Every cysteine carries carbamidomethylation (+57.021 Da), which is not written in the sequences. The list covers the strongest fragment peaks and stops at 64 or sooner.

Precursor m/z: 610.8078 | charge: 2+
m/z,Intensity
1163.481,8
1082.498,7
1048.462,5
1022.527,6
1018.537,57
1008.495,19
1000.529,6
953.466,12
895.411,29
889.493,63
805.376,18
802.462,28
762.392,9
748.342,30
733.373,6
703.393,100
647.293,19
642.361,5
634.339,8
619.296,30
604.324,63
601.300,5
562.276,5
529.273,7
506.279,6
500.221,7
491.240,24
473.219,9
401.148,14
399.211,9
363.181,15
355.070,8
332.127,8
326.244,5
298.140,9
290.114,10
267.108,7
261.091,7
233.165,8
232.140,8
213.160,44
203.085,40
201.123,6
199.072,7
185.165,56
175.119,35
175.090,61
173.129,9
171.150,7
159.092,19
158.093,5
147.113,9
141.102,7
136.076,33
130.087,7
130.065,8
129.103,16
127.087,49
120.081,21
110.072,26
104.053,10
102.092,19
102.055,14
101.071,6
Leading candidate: AMESVVLQMGR 99%
Formula: C50H89N15O16S2
Explained intensity: 55%
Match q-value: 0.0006
Peaks accounted for:
175.119	y(1)
232.140	y(2)
363.181	y(3)
491.240	y(4)
604.324	y(5)
703.393	y(6)
802.462	y(7)
889.493	y(8)
1018.537	y(9)
203.085	b(2)
332.127	b(3)
158.093	y(1)-NH3
1000.529	y(9)-H2O
401.148	b(4)-H2O
500.221	b(5)-H2O
175.090	a(2)
185.165	internal VL-CO
213.160	internal VL
261.091	internal ME
101.071	imm Q
102.055	imm E
104.053	imm M

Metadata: The biological material was derived from Trypanosoma brucei. Recorded for this sample: material: cells; time: bloodstream form. Enzymatic digestion was performed using trypsin. Acquired on Q Exactive. The peak lists were processed by MaxQuant, which moves fragments of known charge to their 1+ m/z.